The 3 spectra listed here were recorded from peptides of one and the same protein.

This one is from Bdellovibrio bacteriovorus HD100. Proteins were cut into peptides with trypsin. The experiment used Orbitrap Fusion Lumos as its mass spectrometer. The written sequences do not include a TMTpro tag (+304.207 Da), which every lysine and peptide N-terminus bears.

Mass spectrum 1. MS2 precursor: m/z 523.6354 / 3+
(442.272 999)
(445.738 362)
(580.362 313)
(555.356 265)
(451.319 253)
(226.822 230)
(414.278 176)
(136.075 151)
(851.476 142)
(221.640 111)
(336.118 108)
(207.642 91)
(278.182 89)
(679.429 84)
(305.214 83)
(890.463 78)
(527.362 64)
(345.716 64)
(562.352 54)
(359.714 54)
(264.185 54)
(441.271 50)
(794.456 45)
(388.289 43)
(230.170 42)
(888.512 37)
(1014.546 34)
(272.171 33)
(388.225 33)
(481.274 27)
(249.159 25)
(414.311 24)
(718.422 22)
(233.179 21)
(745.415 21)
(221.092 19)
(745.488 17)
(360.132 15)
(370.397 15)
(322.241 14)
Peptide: HIYGDVEK
Estimated confidence: confident
Peak labels:
y1	451.319
y2	580.362
y3	679.429
y4	794.456
y5	851.476
y6	1014.546
b1	442.272
b1++	221.640
b2	555.356
b2++	278.182
b3	718.422
b3++	359.714
b4++	388.225
b5	890.463
b5++	445.738
y2-H2O	562.352
a1	414.278
a2	527.362
internal YG	221.092
internal YGD	336.118
imm Y	136.075
cleaved tag	305.214

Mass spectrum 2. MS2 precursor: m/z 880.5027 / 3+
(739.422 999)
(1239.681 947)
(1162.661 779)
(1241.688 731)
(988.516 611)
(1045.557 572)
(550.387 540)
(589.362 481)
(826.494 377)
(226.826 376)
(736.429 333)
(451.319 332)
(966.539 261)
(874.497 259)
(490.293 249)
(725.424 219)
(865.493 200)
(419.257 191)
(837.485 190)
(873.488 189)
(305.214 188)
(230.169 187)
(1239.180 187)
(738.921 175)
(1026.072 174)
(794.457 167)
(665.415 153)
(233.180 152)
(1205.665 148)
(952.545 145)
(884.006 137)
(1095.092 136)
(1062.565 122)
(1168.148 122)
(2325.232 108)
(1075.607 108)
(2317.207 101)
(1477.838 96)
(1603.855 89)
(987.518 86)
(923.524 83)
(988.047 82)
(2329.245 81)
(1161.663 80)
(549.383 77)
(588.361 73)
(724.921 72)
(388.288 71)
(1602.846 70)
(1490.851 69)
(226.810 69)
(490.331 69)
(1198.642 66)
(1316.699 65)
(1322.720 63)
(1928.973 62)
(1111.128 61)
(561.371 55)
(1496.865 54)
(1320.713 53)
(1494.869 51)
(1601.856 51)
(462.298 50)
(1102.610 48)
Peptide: NAVFHDGKPVTAEDVK
Estimated confidence: confident
Peak labels:
y1	451.319
y2	550.387
y3	665.415
y4	794.457
y5	865.493
y6	966.539
y8	1162.661
y10++	826.494
y11++	884.006
y12++	952.545
y13++	1026.072
y14++	1075.607
y15++	1111.128
b1	419.257
b2	490.293
b3	589.362
b4	736.429
b5	873.488
b6	988.516
b8	1477.838
b8++	739.422
b10++	837.485
b12++	923.524
b13++	988.047
b15++	1095.092
y15-NH3++	1102.610
a2	462.298
a3	561.371
p-H2O+++	874.497
internal GK	490.331
cleaved tag	305.214

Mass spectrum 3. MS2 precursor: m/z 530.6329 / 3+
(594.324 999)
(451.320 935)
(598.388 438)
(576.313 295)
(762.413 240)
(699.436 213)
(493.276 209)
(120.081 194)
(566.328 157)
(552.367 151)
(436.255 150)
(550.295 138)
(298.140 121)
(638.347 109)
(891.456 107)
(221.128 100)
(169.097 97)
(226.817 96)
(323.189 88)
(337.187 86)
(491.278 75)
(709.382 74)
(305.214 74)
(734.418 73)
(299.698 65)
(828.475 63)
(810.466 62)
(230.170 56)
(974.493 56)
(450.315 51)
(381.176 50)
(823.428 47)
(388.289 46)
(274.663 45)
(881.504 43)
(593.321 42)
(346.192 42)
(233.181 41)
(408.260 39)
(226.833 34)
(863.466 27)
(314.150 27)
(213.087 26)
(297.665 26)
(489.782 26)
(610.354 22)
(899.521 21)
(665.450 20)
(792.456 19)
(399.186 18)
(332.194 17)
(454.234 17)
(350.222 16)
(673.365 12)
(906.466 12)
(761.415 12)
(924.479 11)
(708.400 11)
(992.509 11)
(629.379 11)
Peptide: MGTPAETFK
Estimated confidence: confident
Peak labels:
y1	451.320
y2	598.388
y2++	299.698
y3	699.436
y3++	350.222
y4	828.475
y5	899.521
b1	436.255
b2	493.276
b3	594.324
b5	762.413
b6	891.456
b7	992.509
y4-H2O	810.466
y5-H2O	881.504
y6-H2O++	489.782
b3-H2O	576.313
b4-H2O	673.365
b7-H2O	974.493
a1	408.260
a3	566.328
a5	734.418
a6	863.466
internal PA	169.097
internal PAE	298.140
internal TPAE	399.186
imm F	120.081
cleaved tag	305.214

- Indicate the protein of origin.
  ABC-type Dipeptide transport protein, periplasmic (dppA, Q6MQU9).

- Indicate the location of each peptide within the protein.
  NAVFHDGKPVTAEDVK (100-115), HIYGDVEK (173-180), MGTPAETFK (519-527).

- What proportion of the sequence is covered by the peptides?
  Residue count: 33 covered of 540 total (6%).